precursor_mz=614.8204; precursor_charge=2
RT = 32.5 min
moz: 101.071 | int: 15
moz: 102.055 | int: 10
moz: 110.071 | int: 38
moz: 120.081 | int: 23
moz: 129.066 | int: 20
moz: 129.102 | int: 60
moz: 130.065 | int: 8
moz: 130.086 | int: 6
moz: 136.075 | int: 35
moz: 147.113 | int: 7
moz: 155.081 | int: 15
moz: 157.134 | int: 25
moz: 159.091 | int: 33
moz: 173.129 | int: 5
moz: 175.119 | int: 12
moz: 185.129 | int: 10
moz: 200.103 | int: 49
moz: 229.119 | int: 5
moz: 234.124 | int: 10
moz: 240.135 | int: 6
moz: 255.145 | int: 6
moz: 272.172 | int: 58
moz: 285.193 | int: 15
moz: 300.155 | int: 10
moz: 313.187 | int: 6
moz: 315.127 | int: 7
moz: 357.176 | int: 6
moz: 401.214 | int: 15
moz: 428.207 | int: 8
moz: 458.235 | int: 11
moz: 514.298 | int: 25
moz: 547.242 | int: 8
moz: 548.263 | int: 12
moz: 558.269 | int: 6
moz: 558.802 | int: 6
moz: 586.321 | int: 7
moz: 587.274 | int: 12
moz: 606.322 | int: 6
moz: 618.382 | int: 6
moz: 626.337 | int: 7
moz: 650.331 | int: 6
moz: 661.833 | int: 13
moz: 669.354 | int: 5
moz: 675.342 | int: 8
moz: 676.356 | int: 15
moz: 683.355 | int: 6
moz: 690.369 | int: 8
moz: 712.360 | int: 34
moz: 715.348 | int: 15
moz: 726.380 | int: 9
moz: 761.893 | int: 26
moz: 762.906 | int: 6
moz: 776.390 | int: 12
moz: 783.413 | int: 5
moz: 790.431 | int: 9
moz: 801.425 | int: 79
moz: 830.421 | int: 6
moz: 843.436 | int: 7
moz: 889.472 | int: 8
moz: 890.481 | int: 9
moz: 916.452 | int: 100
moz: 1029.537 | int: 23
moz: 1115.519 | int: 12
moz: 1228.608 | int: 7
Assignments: 175.119 y1 | 272.172 y2 | 401.214 y3 | 514.298 y4 | 801.425 y6 | 916.452 y7 | 1029.537 y8 | 129.066 b2 | 200.103 b3 | 313.187 b4 | 255.145 y2-NH3 | 783.413 y6-H2O | 101.071 a2 | 285.193 a4 | 157.134 int. AL-CO | 185.129 int. AL | 229.119 int. LD | 300.155 int. ALD | 357.176 int. GALD | 102.055 imm E | 159.091 imm W
ID: AGALDWTLEPR (firm, 99%)
Modifications: none
Elemental formula: C55H85N15O17
Monoisotopic mass: 1227.6248 Da
Share of listed intensity explained: 50%
Bond coverage: 8 of 10
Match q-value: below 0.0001
Protein match: DNA polymerase III subunit alpha (Amuc_0374, B2UNA1)
Order not shown by the fragments: A1-G2, W6-T7

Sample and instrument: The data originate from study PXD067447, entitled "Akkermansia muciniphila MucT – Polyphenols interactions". The material is from Akkermansia muciniphila ATCC BAA-835. Sample details: strain: MucT (ATCC BAA-835); material: cells; medium: basal medium; treatment: vehicle control; time: 21 h. Proteolysis: trypsin. Spectra were acquired by HCD fragmentation; the instrument was Orbitrap Exploris 480.